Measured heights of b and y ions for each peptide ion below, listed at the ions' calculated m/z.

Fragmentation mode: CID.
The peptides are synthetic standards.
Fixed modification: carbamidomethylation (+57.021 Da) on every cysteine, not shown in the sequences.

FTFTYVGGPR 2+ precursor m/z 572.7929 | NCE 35
175.119 3 y1
243.145 1 y5^2
249.123 42 b2
272.172 8 y2
329.193 21 y3
386.215 70 y4
396.192 3 b3
448.735 41 y8^2
485.283 61 y5
497.239 17 b4
499.259 1 y9^2
648.346 59 y6
660.303 19 b5
749.394 57 y7
759.371 18 b6
816.393 5 b7
873.414 2 b8
896.462 100 y8
970.467 2 b9
997.510 6 y9

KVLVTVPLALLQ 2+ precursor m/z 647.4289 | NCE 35
228.171 1 b2
260.160 19 y2
341.255 4 b3
369.250 1 b7^2
373.245 9 y3
440.323 20 b4
444.282 5 y4
461.310 3 b9^2
517.852 22 b10^2
541.371 14 b5
557.366 2 y5
574.394 31 b11^2
640.439 100 b6
654.419 60 y6
737.492 1 b7
753.487 14 y7
850.576 7 b8
854.535 17 y8
921.613 23 b9
953.603 5 y9
1034.697 63 b10
1066.687 2 y10
1147.781 74 b11
1165.755 1 y11

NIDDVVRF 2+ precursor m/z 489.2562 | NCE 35
166.086 4 y1
228.134 29 b2
322.187 12 y2
343.161 3 b3
375.693 1 y6^2
406.717 22 b7^2
421.256 13 y3
432.235 4 y7^2
458.188 3 b4
520.324 4 y4
557.257 6 b5
635.351 8 y5
656.325 5 b6
750.378 100 y6
812.426 11 b7
863.462 1 y7

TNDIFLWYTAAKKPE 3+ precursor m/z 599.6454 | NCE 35
187.108 1 y3^2
216.098 6 b2
245.113 2 y2
251.155 1 y4^2
286.674 1 y5^2
322.192 1 y6^2
331.125 10 b3
372.716 2 y7^2
373.208 2 y3
444.209 5 b4
454.248 4 y8^2
501.303 1 y4
547.287 6 y9^2
572.340 5 y5
591.277 5 b5
603.830 1 y10^2
643.377 1 y6
677.364 100 y11^2
704.361 1 b6
733.906 32 y12^2
744.425 3 y7
776.912 1 b13^2
791.419 96 y13^2
825.438 1 b14^2
848.441 10 y14^2
890.441 1 b7
907.488 1 y8
1053.504 1 b8
1093.568 1 y9
1154.552 1 b9
1206.652 1 y10
1296.626 1 b11